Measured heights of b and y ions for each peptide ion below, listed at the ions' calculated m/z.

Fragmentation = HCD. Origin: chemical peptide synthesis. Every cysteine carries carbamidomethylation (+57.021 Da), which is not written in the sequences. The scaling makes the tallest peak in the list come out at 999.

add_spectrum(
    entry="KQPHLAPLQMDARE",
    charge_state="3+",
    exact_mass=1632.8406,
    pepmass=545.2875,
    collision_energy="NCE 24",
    mz=[148.060, 257.161, 302.682, 338.200, 375.199, 386.727, 443.269, 480.234, 490.226, 491.272, 507.298, 515.753, 572.818, 604.357, 621.266, 630.332, 675.394, 689.351, 749.325, 753.380, 862.409, 885.531, 959.461],
    intensity=[129, 32, 161, 387, 129, 129, 226, 999, 161, 97, 322, 161, 64, 64, 290, 64, 419, 193, 290, 32, 64, 64, 258],
    assignment=["y1", "b2", "b5 2+", "b6 2+", "y3", "b7 2+", "b8 2+", "y8 2+", "y4", "b4", "b9 2+", "y9 2+", "b10 2+", "b5", "y5", "b11 2+", "b6", "y12 2+", "y6", "y13 2+", "y7", "b8", "y8"]
)

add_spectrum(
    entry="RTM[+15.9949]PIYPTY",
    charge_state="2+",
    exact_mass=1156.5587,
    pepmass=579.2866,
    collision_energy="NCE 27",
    mz=[182.081, 283.129, 308.168, 380.182, 389.699, 405.191, 438.226, 488.750, 543.245, 615.328, 778.392, 976.492],
    intensity=[140, 70, 90, 400, 50, 50, 10, 30, 70, 240, 999, 150],
    assignment=["y1", "y2", "b5 2+", "y3", "b6 2+", "b3", "b7 2+", "b8 2+", "y4", "b5", "b6", "b8"]
)

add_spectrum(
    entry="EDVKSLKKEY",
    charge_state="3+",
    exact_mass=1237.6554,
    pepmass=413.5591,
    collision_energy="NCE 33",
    mz=[182.081, 245.077, 284.160, 311.124, 340.703, 384.219, 439.219, 448.266, 464.777, 497.800, 529.298, 555.314, 559.272, 567.314, 680.398, 767.430, 895.525, 928.546],
    intensity=[679, 140, 30, 30, 60, 280, 500, 659, 240, 270, 999, 200, 30, 500, 90, 340, 70, 20],
    assignment=["y1", "b2", "y4 2+", "y2", "y5 2+", "y6 2+", "y3", "y7 2+", "b8 2+", "y8 2+", "b9 2+", "y9 2+", "b5", "y4", "y5", "y6", "y7", "b8"]
)

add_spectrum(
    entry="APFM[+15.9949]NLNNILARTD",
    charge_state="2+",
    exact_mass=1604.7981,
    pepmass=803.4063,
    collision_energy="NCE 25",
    mz=[169.097, 391.194, 462.231, 463.201, 575.315, 686.364, 688.399, 690.328, 719.361, 736.888, 767.888, 802.442, 916.485, 1029.569, 1031.498, 1143.612, 1290.647],
    intensity=[166, 500, 833, 166, 833, 333, 166, 166, 333, 333, 999, 333, 666, 333, 166, 500, 166],
    assignment=["b2", "y3", "y4", "b4", "y5", "b12 2+", "y6", "b6", "y12 2+", "b13 2+", "y13 2+", "y7", "y8", "y9", "b9", "y10", "y11"]
)

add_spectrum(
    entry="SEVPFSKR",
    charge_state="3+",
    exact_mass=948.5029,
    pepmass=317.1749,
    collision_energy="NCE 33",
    mz=[175.119, 217.082, 269.161, 303.214, 317.687, 390.246, 537.314, 634.367],
    intensity=[370, 170, 50, 70, 719, 649, 999, 629],
    assignment=["y1", "b2", "y4 2+", "y2", "y5 2+", "y3", "y4", "y5"]
)